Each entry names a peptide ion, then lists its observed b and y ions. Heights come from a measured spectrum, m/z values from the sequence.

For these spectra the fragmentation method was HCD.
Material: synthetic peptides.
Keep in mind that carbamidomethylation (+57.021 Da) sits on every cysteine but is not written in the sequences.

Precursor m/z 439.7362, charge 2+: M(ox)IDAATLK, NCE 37
> [147.113,100] y1
> [260.197,61] y2
> [261.127,10] b2
> [361.245,45] y3
> [376.154,11] b3
> [432.282,23] y4
> [447.191,4] b4
> [503.319,28] y5
> [518.228,3] b5
> [618.346,43] y6
> [731.430,6] y7

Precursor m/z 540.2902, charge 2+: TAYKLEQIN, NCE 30
> [133.061,100] y1
> [173.092,46] b2
> [246.145,26] y2
> [336.155,5] b3
> [417.721,14] b7²⁺
> [577.334,12] b5
> [706.377,17] b6
> [744.425,11] y6
> [834.436,65] b7
> [907.488,40] y7
> [947.520,32] b8

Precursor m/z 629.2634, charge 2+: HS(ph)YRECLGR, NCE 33
> [175.119,39] y1
> [232.140,8] y2
> [305.065,5] b2
> [345.224,6] y3
> [395.703,7] y6²⁺
> [477.235,100] y7²⁺
> [505.255,28] y4
> [560.734,9] y8²⁺
> [634.298,26] y5
> [790.399,3] y6

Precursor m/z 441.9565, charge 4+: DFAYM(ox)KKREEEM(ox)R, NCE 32
> [175.119,15] y1
> [263.103,15] b2
> [322.154,8] y2
> [374.529,2] y8³⁺
> [423.541,10] y9³⁺
> [433.195,7] y6²⁺
> [477.895,46] y10³⁺
> [497.243,18] y7²⁺
> [501.575,100] y11³⁺
> [550.597,25] y12³⁺
> [561.290,25] y8²⁺
> [634.808,23] y9²⁺
> [716.340,10] y10²⁺
> [751.858,3] y11²⁺

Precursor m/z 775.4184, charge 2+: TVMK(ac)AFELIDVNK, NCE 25
> [147.113,4] y1
> [201.123,31] b2
> [261.156,18] y2
> [332.164,6] b3
> [360.224,7] y3
> [475.251,31] y4
> [502.269,20] b4
> [573.307,15] b5
> [588.335,16] y5
> [609.840,13] y10²⁺
> [675.360,100] y11²⁺
> [701.419,15] y6
> [702.366,2] b12²⁺
> [720.375,5] b6
> [724.895,4] y12²⁺
> [830.462,21] y7
> [849.417,6] b7
> [962.502,9] b8
> [977.530,54] y8
> [1048.567,81] y9
> [1075.586,6] b9
> [1190.613,3] b10
> [1218.673,26] y10
> [1289.681,1] b11
> [1349.713,33] y11